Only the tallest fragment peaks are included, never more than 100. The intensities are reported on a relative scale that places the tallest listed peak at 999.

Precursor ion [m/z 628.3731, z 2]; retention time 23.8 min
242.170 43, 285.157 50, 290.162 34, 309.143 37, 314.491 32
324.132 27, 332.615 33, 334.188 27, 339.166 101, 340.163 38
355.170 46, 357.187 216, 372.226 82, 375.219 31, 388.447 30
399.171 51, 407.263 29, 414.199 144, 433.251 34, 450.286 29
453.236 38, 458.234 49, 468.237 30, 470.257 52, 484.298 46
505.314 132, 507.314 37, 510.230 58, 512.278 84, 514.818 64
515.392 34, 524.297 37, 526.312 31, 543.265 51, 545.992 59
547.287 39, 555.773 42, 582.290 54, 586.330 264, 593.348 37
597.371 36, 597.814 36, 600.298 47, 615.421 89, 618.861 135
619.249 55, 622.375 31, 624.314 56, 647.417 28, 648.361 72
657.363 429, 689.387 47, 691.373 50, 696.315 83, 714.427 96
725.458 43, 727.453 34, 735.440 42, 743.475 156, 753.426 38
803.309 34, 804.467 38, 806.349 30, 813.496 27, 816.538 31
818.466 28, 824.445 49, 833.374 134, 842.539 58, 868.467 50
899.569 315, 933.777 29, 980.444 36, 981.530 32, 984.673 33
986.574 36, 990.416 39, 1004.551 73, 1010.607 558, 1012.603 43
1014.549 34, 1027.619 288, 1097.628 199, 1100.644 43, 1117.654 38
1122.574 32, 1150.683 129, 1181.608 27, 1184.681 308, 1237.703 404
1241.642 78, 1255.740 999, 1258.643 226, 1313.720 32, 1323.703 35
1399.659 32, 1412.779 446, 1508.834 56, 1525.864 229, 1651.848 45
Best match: DLQGVQNLLKK
P(correct): 0.99
PTMs: none
Formula: C55H98N16O17
Theoretical neutral mass: 1254.7296 Da
Precursor error: +1.6 ppm
Bond coverage: 7 of 10
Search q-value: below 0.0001
Organism: Homo sapiens
Fragment annotation:
- b3-H2O, 339.17
- b4, 414.20
- y8²⁺, 450.29
- y5, 615.42
- y6, 743.48
- y7, 842.54
- b8, 868.47
- y8, 899.57
- b9, 981.53
- y9-NH3, 1010.61
- y9, 1027.62
- p, 1255.74

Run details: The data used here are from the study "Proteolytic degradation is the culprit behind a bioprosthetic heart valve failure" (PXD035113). Sample origin: Homo sapiens. The protease here was trypsin. The instrument used was maXis.